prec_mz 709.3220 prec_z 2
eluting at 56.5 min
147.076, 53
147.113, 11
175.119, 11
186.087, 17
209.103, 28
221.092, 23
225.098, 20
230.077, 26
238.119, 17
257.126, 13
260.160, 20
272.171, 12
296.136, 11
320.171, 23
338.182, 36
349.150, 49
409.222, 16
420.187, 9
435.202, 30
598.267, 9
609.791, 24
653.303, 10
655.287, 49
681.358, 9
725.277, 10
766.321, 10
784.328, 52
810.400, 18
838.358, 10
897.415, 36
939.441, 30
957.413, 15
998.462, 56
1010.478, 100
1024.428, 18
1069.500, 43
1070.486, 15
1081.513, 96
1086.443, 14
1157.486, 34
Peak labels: 147.113 y1, 435.202 y3, 598.267 y4, 655.287 y5, 784.328 y6, 897.415 y7, 998.462 y8, 1069.500 y9, 221.092 b2, 349.150 b3, 420.187 b4, 766.321 y6-H2O, 257.126 int. GQA
Assignment: YGQATIEGYC(cam)QK, probability 99%
Molecular formula: C61H92N16O21S | Monoisotopic mass: 1416.6344 Da | Precursor error: -3.5 ppm | Bonds covered: 9 of 11 | Species: Rattus norvegicus | Order not shown by the fragments: Y1-G2, C10-Q11

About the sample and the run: Biological source: Rattus norvegicus. Conditions of this sample: strain: Sprague-Dawley; material: liver; treatment: none (standard diet alone); dose: 0 mg/kg body weight; medium: standard diet; time: 12 weeks. The protease used was trypsin. Fragment spectra were generated by HCD and measured on Q Exactive.